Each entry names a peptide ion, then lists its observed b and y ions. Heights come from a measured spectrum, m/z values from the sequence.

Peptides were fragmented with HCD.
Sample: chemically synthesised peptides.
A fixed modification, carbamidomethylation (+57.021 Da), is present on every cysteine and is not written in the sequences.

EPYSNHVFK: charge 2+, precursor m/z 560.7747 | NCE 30
147.11|97 = y1
294.18|100 = y2
366.20|18 = y6^2
393.25|23 = y3
447.73|35 = y7^2
496.25|56 = y8^2
530.31|24 = y4
644.35|28 = y5
731.38|86 = y6
894.45|60 = y7
974.44|5 = b8
991.50|6 = y8

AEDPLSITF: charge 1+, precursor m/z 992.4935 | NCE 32
166.09|6 = y1
201.09|20 = b2
267.13|38 = y2
316.11|100 = b3
526.25|49 = b5
613.28|90 = b6
677.39|36 = y6
726.37|72 = b7
827.41|16 = b8

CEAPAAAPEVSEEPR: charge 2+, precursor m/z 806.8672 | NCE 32
175.12|2 = y1
272.17|29 = y2
290.08|69 = b2
361.12|73 = b3
401.21|5 = y3
458.17|4 = b4
471.73|6 = y8^2
507.25|2 = y9^2
529.21|6 = b5
600.24|11 = b6
617.29|9 = y5
626.81|14 = y12^2
662.33|4 = y13^2
671.28|11 = b7
716.36|9 = y6
768.33|1 = b8
845.40|3 = y7
942.45|100 = y8
1013.49|33 = y9
1084.53|22 = y10
1155.56|11 = y11
1252.62|73 = y12
1323.65|11 = y13
1452.70|1 = y14

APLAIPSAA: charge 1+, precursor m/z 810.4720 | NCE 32
161.09|1 = y2
169.10|5 = b2
248.12|4 = y3
282.18|46 = b3
345.18|41 = y4
353.22|100 = b4
458.26|6 = y5
466.30|27 = b5
563.36|1 = b6
650.39|1 = b7
721.42|1 = b8
739.43|1 = y8

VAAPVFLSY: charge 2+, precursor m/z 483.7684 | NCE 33
171.11|28 = b2
182.08|100 = y1
242.15|8 = b3
269.11|80 = y2
339.20|12 = b4
382.20|2 = y3
438.27|18 = b5
585.34|32 = b6
698.42|3 = b7

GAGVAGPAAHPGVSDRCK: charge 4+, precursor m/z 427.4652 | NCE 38
129.07|29 = b2
186.09|23 = b3
232.13|1 = y3^2
285.16|3 = b4
307.14|4 = y2
333.16|2 = y5^2
382.69|2 = y6^2
395.20|2 = b10^2
411.20|4 = y7^2
432.22|9 = y12^3
451.22|2 = y13^3
459.73|29 = y8^2
463.24|17 = y3
528.26|6 = y9^2
563.77|3 = y10^2
578.27|4 = y4
599.29|11 = y11^2
647.82|3 = y12^2
665.30|22 = y5
676.33|3 = y13^2
764.37|8 = y6
821.39|28 = y7
918.45|100 = y8
1055.51|4 = y9
1126.54|3 = y10
1197.58|1 = y11

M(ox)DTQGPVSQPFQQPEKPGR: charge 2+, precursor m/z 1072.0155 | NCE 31
175.12|16 = y1
263.07|10 = b2
329.19|66 = y3
457.29|12 = y4
549.20|11 = b5
683.38|65 = y6
797.92|9 = y14^2
811.44|12 = y7
826.43|18 = y15^2
940.98|35 = y17^2
1183.62|100 = y10
1398.71|34 = y12
1594.83|16 = y14
1651.86|22 = y15

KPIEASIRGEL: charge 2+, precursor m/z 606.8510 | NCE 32
132.10|1 = y1
226.15|17 = b2
339.24|12 = b3
448.27|3 = b8^2
468.28|5 = b4
474.27|3 = y4
476.78|1 = b9^2
494.28|1 = y9^2
539.32|4 = b5
541.30|9 = b10^2
542.80|50 = y10^2
587.35|4 = y5
626.35|1 = b6
674.38|17 = y6
739.43|1 = b7
745.42|37 = y7
874.46|80 = y8
987.55|57 = y9
1084.60|100 = y10

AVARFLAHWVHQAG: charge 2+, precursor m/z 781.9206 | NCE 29
171.11|9 = b2
242.15|19 = b3
275.14|13 = y3
412.19|72 = y4
433.75|12 = b8^2
526.79|38 = b9^2
576.33|39 = b10^2
644.86|67 = b11^2
697.34|15 = y6
708.89|100 = b12^2
729.44|17 = b7
744.40|78 = b13^2
866.50|45 = b8
1052.58|43 = b9
1151.65|96 = b10
1288.71|16 = b11

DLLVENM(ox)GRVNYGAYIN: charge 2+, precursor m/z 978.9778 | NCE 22
133.06|5 = y1
229.12|8 = b2
246.14|26 = y2
342.20|20 = b3
409.21|25 = y3
441.27|11 = b4
480.25|4 = y4
537.27|10 = y5
570.31|5 = b5
629.32|2 = b11^2
684.36|1 = b6
694.32|1 = y12^2
700.33|11 = y6
710.85|13 = b12^2
739.36|24 = b13^2
758.85|2 = y13^2
774.88|100 = b14^2
808.38|6 = y14^2
814.37|9 = y7
831.39|5 = b7
856.41|92 = b15^2
864.92|3 = y15^2
912.95|31 = b16^2
913.44|19 = y8
1044.51|7 = b9
1069.54|2 = y9
1126.56|5 = y10
1143.58|16 = b10
1257.63|11 = b11
1387.64|4 = y12
1420.69|11 = b12
1477.71|2 = b13
1516.68|2 = y13
1548.75|7 = b14
1711.81|2 = b15

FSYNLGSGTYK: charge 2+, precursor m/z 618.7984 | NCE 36
147.11|15 = y1
235.11|32 = b2
310.18|31 = y2
411.22|12 = y3
468.25|22 = y4
555.28|26 = y5
612.30|100 = y6
625.30|2 = b5
725.38|49 = y7
839.43|43 = y8
1002.49|28 = y9
1089.52|20 = y10

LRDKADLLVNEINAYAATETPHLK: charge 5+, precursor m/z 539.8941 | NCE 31
147.11|9 = y1
199.13|1 = y3^2
247.66|2 = y4^2
260.20|8 = y2
270.19|2 = b2
298.18|2 = y5^2
323.18|4 = y9^3
342.21|3 = b9^3
350.19|4 = b6^2
377.53|2 = y10^3
385.22|2 = b3
397.26|9 = y3
406.73|11 = b7^2
413.23|14 = y7^2
423.24|5 = b11^3
448.75|16 = y8^2
463.28|34 = b8^2
484.26|12 = y9^2
494.31|46 = y4
512.81|26 = b9^2
513.31|17 = b4
522.63|5 = b14^3
565.80|16 = y10^2
569.83|34 = b10^2
584.35|3 = b5
595.36|25 = y5
601.31|4 = y11^2
624.34|2 = b17^3
634.35|100 = b11^2
658.34|13 = y12^2
690.90|8 = b12^2
699.38|7 = b6
724.40|22 = y6
747.92|9 = b13^2
783.44|8 = b14^2
812.46|7 = b7
825.45|40 = y7
896.48|44 = y8
925.55|8 = b8
967.52|36 = y9
1024.61|6 = b9
1056.55|2 = y19^2
1130.58|11 = y10

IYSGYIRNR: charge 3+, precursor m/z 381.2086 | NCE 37
175.12|55 = y1
223.14|2 = y3^2
277.15|4 = b2
279.68|5 = y4^2
289.16|21 = y2
361.21|7 = y5^2
389.72|20 = y6^2
421.21|4 = b4
433.24|100 = y7^2
445.26|4 = y3
514.77|61 = y8^2
558.35|4 = y4
778.43|5 = y6
865.46|9 = y7